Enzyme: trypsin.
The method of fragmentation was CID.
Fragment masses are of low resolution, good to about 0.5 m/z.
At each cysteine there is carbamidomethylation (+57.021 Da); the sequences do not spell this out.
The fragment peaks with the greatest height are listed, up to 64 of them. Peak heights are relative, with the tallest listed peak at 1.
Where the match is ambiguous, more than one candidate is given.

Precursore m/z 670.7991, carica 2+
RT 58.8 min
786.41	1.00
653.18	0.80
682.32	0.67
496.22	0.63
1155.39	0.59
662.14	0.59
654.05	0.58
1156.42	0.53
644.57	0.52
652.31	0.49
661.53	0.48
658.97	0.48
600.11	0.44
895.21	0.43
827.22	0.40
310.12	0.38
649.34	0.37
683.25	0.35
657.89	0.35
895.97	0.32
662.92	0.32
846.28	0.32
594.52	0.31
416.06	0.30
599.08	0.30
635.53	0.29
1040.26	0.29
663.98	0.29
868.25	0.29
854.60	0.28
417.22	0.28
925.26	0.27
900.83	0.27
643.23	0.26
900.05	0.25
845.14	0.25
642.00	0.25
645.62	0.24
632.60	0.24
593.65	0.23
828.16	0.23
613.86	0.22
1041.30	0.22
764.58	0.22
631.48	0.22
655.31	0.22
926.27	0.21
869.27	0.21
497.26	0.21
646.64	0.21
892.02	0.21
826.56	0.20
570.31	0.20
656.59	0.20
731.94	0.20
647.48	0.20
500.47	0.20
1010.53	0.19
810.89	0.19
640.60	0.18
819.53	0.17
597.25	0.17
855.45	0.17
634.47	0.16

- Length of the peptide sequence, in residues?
  A total of 11 residues.

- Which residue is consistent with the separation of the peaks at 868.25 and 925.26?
  The gap comes to 57.01. The residue that fits is glycine (G), residue mass 57.02.

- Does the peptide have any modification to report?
  No modification to report.

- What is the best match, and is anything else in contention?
  - NADDGWWSVYK [99%]

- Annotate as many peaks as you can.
  682.32 [y5], 496.22 [y4], 1155.39 [y9], 1156.42 [y9 13C], 661.53 [precursor-H2O++], 827.22 [b7-H2O], 310.12 [y2], 683.25 [y5 13C], 416.06 [b4], 868.25 [y6], 925.26 [y7], 845.14 [b7], 828.16 [b7-H2O 13C], 613.86 [y10++], 497.26 [y4 13C]

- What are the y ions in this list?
  y2, y4, y5, y6, y7, y9 and y10.

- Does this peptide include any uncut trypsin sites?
  Zero.

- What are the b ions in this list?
  b4 and b7.